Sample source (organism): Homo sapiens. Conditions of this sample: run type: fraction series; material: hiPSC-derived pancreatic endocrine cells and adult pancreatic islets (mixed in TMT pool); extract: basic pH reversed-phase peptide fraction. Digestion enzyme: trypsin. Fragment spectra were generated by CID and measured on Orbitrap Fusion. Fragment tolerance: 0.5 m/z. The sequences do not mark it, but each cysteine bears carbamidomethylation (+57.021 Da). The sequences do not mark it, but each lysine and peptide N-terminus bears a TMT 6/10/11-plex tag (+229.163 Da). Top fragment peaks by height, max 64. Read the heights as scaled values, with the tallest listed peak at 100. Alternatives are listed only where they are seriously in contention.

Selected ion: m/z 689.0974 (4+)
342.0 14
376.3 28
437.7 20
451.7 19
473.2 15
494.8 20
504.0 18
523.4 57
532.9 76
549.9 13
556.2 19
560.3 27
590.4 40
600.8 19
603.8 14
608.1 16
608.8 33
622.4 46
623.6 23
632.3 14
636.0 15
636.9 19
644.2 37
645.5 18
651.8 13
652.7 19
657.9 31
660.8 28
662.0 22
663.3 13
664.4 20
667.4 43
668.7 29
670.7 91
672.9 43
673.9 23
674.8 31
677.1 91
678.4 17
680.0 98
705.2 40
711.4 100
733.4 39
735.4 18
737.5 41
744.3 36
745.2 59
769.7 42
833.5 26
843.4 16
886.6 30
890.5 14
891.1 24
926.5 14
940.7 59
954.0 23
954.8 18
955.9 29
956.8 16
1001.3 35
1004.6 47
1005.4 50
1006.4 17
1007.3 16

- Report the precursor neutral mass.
  M = (m/z − 1.00728) × 4 = 2752.360 Da.

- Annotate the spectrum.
  376.3 = y1 +K; 523.4 = y2 +F; 622.4 = y3 +V; 737.5 = y4 +D; 677.1 = y9^2+; 451.7 = y9^3+; 733.4 = y10^2+ +L; 833.5 = y12^2+ +EA; 556.2 = y12^3+; 891.1 = y13^2+ +D; 1005.4 = y15^2+ +PM; 644.2 = b3 +WNN; 745.2 = b4 +T; 769.7 = b11^2+; 843.4 = b12^2+ +F; 940.7 = b14^2+ +GH; 711.4 = b16^3+ +HD

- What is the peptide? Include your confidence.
  - WNNTPMDEALHFGHHDVFK (confidence 99%)

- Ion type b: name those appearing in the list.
  b3, b4, b11, b12, b14 and b16.

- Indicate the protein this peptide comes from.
  Glutaminase kidney isoform, mitochondrial (GLS, O94925), residues 619 to 637.

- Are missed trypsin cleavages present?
  No.

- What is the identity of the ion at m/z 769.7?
  The peak at m/z 769.7 comes from b11^2+, that is, the first 11 residues (WNNTPMDEALH), charge 2+.